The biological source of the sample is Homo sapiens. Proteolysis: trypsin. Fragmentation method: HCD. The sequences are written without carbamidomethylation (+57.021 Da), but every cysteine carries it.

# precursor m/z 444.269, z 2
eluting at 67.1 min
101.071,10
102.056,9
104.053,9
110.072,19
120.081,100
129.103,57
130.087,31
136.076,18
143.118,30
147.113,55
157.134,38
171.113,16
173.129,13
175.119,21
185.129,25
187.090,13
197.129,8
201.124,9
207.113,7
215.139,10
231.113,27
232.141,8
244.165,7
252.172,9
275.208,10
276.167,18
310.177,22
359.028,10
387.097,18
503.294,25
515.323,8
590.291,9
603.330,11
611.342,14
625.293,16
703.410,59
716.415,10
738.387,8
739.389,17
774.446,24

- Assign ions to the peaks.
  - y1, 175.119
- y4, 503.294
- y6, 703.410
- y7, 774.446
- b2, 185.129
- a2, 157.134
- a3, 244.165
- immonium Q, 101.071

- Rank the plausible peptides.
  LASLSQLR
Reliability: highly likely, 85%
Other contenders: IASNVQKK (less likely, 5%)

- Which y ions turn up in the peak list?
  y1, y4, y6 and y7.

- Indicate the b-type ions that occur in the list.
  b2.

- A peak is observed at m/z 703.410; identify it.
  Assignment for m/z 703.410: y6, i.e. the last 6 residues (SLSQLR), charge 1+.